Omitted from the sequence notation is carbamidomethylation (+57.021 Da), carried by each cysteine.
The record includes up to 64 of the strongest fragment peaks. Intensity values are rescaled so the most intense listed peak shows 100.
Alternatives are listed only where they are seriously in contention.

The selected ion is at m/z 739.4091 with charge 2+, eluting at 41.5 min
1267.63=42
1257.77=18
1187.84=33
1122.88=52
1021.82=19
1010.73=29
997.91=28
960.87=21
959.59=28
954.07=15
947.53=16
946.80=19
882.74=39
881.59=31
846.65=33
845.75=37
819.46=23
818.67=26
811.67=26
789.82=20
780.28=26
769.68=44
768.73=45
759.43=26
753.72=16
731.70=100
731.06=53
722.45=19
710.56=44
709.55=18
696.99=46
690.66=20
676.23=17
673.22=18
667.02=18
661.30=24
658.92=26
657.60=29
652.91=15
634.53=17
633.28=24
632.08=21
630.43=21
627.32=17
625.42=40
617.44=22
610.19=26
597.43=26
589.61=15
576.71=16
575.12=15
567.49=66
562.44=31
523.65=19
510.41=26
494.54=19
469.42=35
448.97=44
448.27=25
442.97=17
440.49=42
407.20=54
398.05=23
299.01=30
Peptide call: PNSGIQISQLGHVK
Conf.: 0.95
Chemical formula: C64H108N20O20 | Monoisotopic mass: 1476.8049 Da | Precursor error: -0.8 ppm | Backbone bonds with an ion: 5 of 13 | Observed mass: 1476.804 Da | Residues whose order the peaks leave open: P1-G4, S8-L10, G11-K14
Peak identities: y_10 = 1122.88; y_7 = 768.73; b_7 = 710.56; y_4 = 440.49; b_5 = 469.42; y_8 = 881.59; b_6 = 597.43; b_10-NH3 = 1021.82

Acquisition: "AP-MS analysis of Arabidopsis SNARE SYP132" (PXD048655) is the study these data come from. The origin of the sample is Arabidopsis thaliana. Protease used: trypsin. Which instrument and fragmentation? LTQ Orbitrap Elite and CID. Fragment m/z values are accurate only to about 0.5.